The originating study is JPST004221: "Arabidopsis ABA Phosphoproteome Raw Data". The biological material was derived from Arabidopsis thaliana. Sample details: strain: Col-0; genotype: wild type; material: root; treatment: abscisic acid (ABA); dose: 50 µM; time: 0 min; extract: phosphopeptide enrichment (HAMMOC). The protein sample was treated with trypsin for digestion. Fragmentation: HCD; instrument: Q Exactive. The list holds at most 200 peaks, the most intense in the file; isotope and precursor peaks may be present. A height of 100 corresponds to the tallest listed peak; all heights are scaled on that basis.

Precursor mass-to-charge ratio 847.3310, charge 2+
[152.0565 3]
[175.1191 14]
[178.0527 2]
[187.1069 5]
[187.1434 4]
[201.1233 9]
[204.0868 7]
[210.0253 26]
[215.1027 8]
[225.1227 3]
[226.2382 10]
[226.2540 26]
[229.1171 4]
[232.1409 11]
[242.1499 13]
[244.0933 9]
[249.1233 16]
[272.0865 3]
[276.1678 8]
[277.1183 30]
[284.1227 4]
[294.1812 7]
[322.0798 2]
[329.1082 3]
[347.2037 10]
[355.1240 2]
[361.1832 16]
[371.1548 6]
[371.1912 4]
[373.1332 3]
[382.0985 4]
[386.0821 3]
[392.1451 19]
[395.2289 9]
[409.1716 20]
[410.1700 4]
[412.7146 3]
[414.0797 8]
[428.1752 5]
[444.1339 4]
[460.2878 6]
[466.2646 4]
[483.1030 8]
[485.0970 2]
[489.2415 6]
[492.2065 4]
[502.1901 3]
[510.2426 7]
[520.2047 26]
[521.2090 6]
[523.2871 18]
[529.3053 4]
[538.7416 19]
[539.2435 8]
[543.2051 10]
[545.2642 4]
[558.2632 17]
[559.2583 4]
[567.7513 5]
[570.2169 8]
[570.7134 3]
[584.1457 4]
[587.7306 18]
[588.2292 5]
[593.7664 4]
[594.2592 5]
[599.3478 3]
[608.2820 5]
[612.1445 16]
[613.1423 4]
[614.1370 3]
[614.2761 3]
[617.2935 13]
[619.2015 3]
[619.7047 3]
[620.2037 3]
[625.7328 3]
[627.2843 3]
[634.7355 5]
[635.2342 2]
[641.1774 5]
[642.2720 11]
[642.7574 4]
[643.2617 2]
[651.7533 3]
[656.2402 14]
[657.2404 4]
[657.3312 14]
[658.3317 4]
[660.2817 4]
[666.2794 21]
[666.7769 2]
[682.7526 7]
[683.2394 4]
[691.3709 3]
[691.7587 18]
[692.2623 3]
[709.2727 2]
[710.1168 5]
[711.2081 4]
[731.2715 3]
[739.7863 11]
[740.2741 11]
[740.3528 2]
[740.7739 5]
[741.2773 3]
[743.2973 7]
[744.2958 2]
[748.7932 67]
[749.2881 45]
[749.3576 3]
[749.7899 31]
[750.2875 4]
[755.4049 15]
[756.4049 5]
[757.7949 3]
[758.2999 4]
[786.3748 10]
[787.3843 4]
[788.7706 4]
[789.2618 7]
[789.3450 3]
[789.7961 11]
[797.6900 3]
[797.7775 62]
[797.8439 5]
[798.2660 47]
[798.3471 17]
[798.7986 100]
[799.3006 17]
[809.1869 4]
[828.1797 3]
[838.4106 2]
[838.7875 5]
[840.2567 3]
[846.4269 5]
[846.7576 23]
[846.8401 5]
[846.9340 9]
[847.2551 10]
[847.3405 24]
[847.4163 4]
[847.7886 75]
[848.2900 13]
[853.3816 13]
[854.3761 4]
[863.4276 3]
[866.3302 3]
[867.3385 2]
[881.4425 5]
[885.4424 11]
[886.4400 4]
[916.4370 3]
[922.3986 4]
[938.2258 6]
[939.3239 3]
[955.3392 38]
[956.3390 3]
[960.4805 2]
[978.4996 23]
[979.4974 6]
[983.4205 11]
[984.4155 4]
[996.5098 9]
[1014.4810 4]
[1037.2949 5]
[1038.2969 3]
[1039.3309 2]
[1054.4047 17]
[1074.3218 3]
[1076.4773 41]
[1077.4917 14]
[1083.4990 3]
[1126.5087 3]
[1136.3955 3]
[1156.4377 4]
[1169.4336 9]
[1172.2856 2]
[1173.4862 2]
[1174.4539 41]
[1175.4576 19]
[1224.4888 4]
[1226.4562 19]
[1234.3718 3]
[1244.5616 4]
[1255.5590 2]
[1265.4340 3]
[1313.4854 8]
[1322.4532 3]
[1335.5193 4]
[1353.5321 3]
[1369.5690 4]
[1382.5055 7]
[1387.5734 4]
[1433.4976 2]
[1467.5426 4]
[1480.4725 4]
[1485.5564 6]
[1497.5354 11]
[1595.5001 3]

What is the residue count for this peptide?
Residue count: 14.

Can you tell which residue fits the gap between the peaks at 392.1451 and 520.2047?
Observed 128.0596, residue mass 128.0586, matched to glutamine (Q).

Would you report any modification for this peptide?
Yes. Mods: phosphorylation on S7 and phosphorylation on S10.

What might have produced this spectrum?
#1 FEDQPGS[+79.9663]PES[+79.9663]LATR: 0.99

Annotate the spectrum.
175.12 y1 | 249.12 a2 | 276.17 y2 | 277.12 b2 | 322.08 int PGS[+79.9663] | 347.20 y3 | 355.12 int EDQ-18 | 373.13 int EDQ | 392.15 b3 | 460.29 y4 | 492.21 a4 | 502.19 b4-18 | 520.20 b4 | 521.21 b4 M+1 | 529.31 y5-98 | 538.74 y10-98^2+ | 539.24 y10-98^2+ M+1 | 587.73 y10^2+ | 588.23 y10^2+ M+1 | 627.28 y5 | 642.76 y11-18^2+ | 643.26 y11-18^2+ M+1 | 651.75 y11^2+ | 660.28 y12-98^2+ | 709.27 y12^2+ | 743.30 b7-98 | 744.30 b7-98 M+1 | 755.40 y7-98 | 756.40 y7-98 M+1 | 798.35 precursor-98^2+ | 853.38 y7 | 922.40 y8-98 | 1076.48 y10-98 | 1136.40 b10-98 | 1156.44 y10-18 | 1174.45 y10 | 1175.46 y10 M+1 | 1234.37 b10

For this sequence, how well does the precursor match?
Compared with the calculated m/z (847.3290), the error amounts to +2.4 ppm.